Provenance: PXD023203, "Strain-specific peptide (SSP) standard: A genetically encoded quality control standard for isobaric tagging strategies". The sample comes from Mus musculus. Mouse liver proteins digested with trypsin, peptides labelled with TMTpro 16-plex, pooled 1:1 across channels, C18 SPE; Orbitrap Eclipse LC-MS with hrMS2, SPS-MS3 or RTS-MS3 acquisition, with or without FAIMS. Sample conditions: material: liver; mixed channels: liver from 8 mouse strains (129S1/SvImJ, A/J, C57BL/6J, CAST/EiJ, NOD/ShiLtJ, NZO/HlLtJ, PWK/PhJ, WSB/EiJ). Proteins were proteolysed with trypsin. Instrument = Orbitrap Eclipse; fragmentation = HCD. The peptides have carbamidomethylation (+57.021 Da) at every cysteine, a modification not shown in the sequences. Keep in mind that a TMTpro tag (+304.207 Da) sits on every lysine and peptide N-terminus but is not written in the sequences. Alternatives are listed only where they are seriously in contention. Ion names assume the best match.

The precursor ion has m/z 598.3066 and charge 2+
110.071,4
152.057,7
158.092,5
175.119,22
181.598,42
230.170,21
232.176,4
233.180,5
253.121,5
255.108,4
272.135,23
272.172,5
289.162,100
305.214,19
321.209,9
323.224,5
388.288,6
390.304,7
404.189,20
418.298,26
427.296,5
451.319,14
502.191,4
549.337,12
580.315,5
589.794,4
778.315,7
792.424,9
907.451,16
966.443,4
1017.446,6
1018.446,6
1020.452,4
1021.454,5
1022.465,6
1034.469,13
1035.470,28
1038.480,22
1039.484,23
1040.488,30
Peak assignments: 175.119 y1+ +R, 289.162 y2+ +N, 404.189 y3+ +D, 778.315 y6+ +MQD, 418.298 b1+ +L, 549.337 b2+ +M, 792.424 b4+ +QD, 907.451 b5+ +D, 158.092 y1-NH3+, 272.135 y2-NH3+, 502.191 y4-NH3+, 390.304 a1+, 589.794 precursor-NH3++, 305.214 intact tag
Top candidate: LMQDDNR (secure)
Modified residues: only the fixed ones | Chemical formula: C42[13C]7H83N13[15N]2O17S | Calculated monoisotopic mass: 1194.5988 Da | Precursor mass error: -0.1 ppm | Cleavages seen: 5 of 6 | Precursor neutral mass: 1194.599 Da